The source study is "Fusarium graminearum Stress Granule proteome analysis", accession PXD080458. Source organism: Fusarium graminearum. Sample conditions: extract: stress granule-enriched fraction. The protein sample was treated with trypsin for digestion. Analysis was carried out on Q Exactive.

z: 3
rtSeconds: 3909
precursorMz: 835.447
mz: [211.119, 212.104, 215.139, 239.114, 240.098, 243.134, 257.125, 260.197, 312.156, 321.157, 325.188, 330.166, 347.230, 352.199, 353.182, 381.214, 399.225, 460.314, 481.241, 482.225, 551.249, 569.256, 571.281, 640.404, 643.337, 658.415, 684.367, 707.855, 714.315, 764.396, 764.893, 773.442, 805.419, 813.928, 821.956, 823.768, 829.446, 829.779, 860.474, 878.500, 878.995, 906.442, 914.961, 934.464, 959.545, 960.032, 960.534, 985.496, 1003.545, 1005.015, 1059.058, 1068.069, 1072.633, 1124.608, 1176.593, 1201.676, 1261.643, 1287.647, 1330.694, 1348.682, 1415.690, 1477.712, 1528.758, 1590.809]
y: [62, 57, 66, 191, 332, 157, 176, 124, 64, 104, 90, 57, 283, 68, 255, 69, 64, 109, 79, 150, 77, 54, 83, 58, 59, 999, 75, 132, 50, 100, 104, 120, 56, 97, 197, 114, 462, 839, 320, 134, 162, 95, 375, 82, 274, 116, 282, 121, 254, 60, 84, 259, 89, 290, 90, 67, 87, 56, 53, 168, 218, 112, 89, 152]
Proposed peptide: QQLESYIGRVEEIVSDPTLSLK (0.99)
Theoretical neutral mass: 2503.3170 Da | Protein's organism: Gibberella zeae | Precursor neutral mass: 2503.319 Da
Identified fragments:
658.415  y6
829.779  prec-NH3^3
829.446  prec-H2O^3
914.961  b16-H2O^2
240.098  b2-NH3
860.474  y8
1124.608  y20^2
347.230  y3
959.545  y9
1068.069  y19^2
353.182  b3-NH3
1003.545  y18^2
1415.690  b12-NH3
821.956  y15^2
239.114  b2-H2O
257.125  b2
878.995  y16^2 M+1
243.134  int(LE)
482.225  b4-NH3
878.500  y16^2
707.855  b12-H2O^2
260.197  y2
773.442  y7
960.032  y17^2
460.314  y4
764.893  b13-NH3^2
764.396  b13-H2O^2
813.928  b14-H2O^2
1072.633  y10
1528.758  b13-NH3
1059.058  y19-H2O^2
481.241  b4-H2O
352.199  b3-H2O
1201.676  y11
215.139  int(TL)
312.156  int(LES-H2O)
399.225  int(PTLS)
643.337  b11-H2O^2
640.404  y6-H2O
330.166  int(LES)
569.256  b5-NH3